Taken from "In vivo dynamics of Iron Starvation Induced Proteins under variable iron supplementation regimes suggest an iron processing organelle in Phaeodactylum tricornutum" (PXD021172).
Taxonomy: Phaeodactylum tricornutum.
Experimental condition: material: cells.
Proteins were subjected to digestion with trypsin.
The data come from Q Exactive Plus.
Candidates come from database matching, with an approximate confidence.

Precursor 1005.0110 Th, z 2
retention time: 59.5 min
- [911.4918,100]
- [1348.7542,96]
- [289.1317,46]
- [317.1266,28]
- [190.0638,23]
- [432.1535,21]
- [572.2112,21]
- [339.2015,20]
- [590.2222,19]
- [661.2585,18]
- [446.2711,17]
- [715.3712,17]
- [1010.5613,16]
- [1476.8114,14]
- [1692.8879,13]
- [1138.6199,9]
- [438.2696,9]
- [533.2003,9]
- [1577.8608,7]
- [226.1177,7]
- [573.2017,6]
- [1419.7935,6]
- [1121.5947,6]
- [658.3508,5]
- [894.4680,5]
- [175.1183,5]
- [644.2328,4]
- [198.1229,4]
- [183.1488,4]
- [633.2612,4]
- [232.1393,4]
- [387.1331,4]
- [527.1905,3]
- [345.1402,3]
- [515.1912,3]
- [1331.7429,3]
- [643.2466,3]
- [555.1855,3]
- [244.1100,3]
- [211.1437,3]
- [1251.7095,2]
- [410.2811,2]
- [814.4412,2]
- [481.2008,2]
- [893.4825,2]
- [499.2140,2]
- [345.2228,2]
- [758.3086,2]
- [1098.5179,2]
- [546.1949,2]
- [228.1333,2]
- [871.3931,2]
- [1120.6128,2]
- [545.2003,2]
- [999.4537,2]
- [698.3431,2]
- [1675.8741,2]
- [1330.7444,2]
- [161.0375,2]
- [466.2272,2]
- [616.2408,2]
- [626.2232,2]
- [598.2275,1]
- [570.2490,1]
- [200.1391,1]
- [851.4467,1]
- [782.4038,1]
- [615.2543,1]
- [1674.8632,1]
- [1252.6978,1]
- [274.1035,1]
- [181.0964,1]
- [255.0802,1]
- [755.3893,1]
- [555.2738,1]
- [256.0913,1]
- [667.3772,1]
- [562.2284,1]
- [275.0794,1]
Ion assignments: 175.12 -> y1+; 183.15 -> int. PI-CO; 190.06 -> a1+; 200.14 -> int. QV-CO; 211.14 -> int. PI; 226.12 -> int. GAP; 228.13 -> int. QV; 232.14 -> y2+; 256.09 -> int. DTG-H2O; 274.10 -> int. DTG; 289.13 -> a2+; 317.13 -> b2+; 339.20 -> int. PIQ; 345.14 -> int. DTGA; 345.22 -> y3+; 432.15 -> b3+; 438.27 -> int. PIQV; 446.27 -> y4+; 466.23 -> int. PVGPD; 515.19 -> b4-H2O+; 533.20 -> b4+; 562.23 -> a5+; 572.21 -> b5-H2O+; 590.22 -> b5+; 633.26 -> a6+; 643.25 -> b6-H2O+; 658.35 -> y6+; 661.26 -> b6+; 698.34 -> y7-NH3+; 715.37 -> y7+; 758.31 -> b7+; 814.44 -> y8+; 871.39 -> b8+; 893.48 -> y9-H2O+; 894.47 -> y9-NH3+; 911.49 -> y9+; 999.45 -> b9+; 1010.56 -> y10+; 1098.52 -> b10+; 1120.61 -> y11-H2O+; 1121.59 -> y11-NH3+; 1138.62 -> y11+; 1251.71 -> y12+; 1330.74 -> y13-H2O+; 1348.75 -> y13+; 1419.79 -> y14+; 1476.81 -> y15+; 1577.86 -> y16+; 1674.86 -> y17-H2O+; 1675.87 -> y17-NH3+; 1692.89 -> y17+
Candidates:
1. (cam)-C(cam)VDTGAPIQVPVGPDTLGR	0.55
Observed mass: 2008.007 Da